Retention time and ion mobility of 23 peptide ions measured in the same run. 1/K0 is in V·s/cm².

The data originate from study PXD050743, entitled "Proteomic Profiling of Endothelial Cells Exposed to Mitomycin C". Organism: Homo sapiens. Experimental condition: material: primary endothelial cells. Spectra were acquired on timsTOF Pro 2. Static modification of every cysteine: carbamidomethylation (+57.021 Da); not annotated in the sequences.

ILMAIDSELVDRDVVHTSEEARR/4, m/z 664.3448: 37.5 min, 1/K0 0.893
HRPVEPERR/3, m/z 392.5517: 2.6 min, 1/K0 0.738
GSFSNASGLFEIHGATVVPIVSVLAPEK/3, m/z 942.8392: 60.6 min, 1/K0 1.203
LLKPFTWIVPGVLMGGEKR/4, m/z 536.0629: 57.7 min, 1/K0 0.900
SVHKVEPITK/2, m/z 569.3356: 7.1 min, 1/K0 0.907
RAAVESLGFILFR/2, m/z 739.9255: 53.9 min, 1/K0 1.034
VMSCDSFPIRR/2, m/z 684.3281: 19.2 min, 1/K0 0.976
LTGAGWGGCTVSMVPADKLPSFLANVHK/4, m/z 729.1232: 52.5 min, 1/K0 0.971
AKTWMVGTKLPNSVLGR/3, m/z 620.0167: 32.9 min, 1/K0 0.927
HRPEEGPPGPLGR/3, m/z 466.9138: 9.7 min, 1/K0 0.737
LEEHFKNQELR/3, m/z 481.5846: 10.5 min, 1/K0 0.785
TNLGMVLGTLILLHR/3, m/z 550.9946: 61.3 min, 1/K0 0.880
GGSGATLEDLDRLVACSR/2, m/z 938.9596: 42.2 min, 1/K0 1.189
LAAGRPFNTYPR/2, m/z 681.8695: 16.9 min, 1/K0 1.003
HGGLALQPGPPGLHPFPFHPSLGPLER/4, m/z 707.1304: 49.8 min, 1/K0 0.961
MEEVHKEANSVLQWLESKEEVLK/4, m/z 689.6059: 51.3 min, 1/K0 0.950
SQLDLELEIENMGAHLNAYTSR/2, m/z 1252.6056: 56.8 min, 1/K0 1.390
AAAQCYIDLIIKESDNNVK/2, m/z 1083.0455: 48.6 min, 1/K0 1.318
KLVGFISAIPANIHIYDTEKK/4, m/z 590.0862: 45.0 min, 1/K0 0.859
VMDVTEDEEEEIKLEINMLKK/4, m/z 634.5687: 48.5 min, 1/K0 0.885
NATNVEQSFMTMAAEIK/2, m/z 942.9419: 54.4 min, 1/K0 1.149
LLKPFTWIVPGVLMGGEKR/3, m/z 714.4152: 57.7 min, 1/K0 1.024
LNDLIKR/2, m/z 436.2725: 11.3 min, 1/K0 0.794